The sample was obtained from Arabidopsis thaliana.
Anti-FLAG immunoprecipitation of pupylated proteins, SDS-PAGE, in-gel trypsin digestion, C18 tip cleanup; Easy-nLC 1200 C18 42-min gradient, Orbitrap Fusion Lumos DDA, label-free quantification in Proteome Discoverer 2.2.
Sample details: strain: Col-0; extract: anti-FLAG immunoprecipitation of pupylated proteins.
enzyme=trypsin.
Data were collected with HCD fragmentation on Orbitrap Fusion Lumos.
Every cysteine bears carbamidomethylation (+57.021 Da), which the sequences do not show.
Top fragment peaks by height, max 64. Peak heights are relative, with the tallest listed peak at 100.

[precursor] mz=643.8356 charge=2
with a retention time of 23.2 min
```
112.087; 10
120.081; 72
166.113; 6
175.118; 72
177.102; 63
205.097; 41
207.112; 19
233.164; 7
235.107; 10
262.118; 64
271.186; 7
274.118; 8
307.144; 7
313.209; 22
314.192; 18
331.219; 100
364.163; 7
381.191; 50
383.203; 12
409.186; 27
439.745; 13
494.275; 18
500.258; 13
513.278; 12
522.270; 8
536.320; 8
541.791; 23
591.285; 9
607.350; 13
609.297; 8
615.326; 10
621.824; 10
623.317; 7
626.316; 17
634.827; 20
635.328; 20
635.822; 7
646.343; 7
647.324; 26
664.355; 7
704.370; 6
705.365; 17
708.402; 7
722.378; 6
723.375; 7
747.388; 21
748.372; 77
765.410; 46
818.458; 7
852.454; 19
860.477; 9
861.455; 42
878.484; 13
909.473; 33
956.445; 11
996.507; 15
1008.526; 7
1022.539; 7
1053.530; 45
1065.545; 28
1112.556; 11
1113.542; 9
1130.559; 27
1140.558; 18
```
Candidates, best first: {"GFGFITFADRR": "99%"}
Monoisotopic mass: 1285.6568 Da
Matched intensity: 70%
Precursor neutral mass: 1285.657 Da
Ion assignments:
| m/z | ion |
|---|---|
| 331.219 | y2 |
| 748.372 | y6-NH3 |
| 175.118 | y1 |
| 120.081 | Imm-F |
| 262.118 | b3 |
| 177.102 | a2 |
| 381.191 | a4 |
| 861.455 | y7-NH3 |
| 205.097 | b2 |
| 1065.545 | y9-NH3 |
| 409.186 | b4 |
| 647.324 | y5-NH3 |
| 541.791 | y9++ |
| 313.209 | y2-H2O |
| 747.388 | y6-H2O |
| 635.328 | parent-H2O++ 13C |
| 634.827 | parent-H2O++ |
| 314.192 | y2-NH3 |
| 494.275 | a5 |
| 500.258 | y4-NH3 |
| 439.745 | y7++ |
| 878.484 | y7 |
| 513.278 | y8++ |
| 383.203 | y6++ |
| 956.445 | b9 |
| 1112.556 | b10 |
| 112.087 | Imm-R-NH3 |
| 615.326 | y10++ |
| 860.477 | y7-H2O |
| 522.270 | b5 |
| 1008.526 | y8-NH3 |
| 623.317 | b6 |
| 646.343 | y5-H2O |
| 664.355 | y5 |